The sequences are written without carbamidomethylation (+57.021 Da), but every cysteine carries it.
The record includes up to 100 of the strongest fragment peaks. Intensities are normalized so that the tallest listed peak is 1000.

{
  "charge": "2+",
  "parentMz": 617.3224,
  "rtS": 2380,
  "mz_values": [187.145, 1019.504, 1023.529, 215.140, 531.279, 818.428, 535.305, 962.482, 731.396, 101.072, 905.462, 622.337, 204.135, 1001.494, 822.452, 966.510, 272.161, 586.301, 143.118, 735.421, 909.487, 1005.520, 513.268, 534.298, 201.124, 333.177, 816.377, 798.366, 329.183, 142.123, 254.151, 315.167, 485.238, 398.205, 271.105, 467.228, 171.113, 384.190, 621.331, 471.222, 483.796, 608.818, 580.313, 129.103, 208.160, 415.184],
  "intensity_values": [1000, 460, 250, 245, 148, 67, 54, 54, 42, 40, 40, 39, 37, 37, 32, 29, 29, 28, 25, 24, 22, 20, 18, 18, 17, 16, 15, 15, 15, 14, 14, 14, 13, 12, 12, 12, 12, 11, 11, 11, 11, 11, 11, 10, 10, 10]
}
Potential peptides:
#1 TLGGSSLSPTEGK, 0.99
PTMs: none
Formula: C51H88N14O21
Calculated mass: 1232.6248 Da
Cleavages seen: 8 of 12
From protein: High affinity nerve growth factor receptor (NTRK1, P04629)
Protein's organism: Homo sapiens
Residues the ladder does not order: T1-L2, L7-S8, P9-T10, G12-K13
What each peak is:
187.145: a2
1019.504: y11
215.140: b2
531.279: y5
818.428: y8
962.482: y10
731.396: y7
905.462: y9
204.135: y2
1001.494: y11-H2O
272.161: b3
143.118: internal LG-CO
513.268: y5-H2O
201.124: internal SL
333.177: y3
329.183: b4
254.151: b3-H2O
315.167: y3-H2O
485.238: b6-H2O
398.205: b5-H2O
171.113: internal LG
129.103: y1-H2O
415.184: internal SPTE

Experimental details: Sample source (organism): Homo sapiens. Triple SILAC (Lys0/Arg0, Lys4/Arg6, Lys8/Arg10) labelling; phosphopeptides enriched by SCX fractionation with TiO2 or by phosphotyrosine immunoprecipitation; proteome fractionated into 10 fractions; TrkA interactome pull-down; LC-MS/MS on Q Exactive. Recorded for this sample: strain: SH-SY5Y; material: cells; genotype: tetracycline-inducible TrkA expression, induced; treatment: NGF, unstimulated control (SILAC mix); method: Q Exactive, triple SILAC labelling; extract: TrkA interactome pull-down; silac time points: 0, 5, 10 min. Ion dissociation was performed by HCD.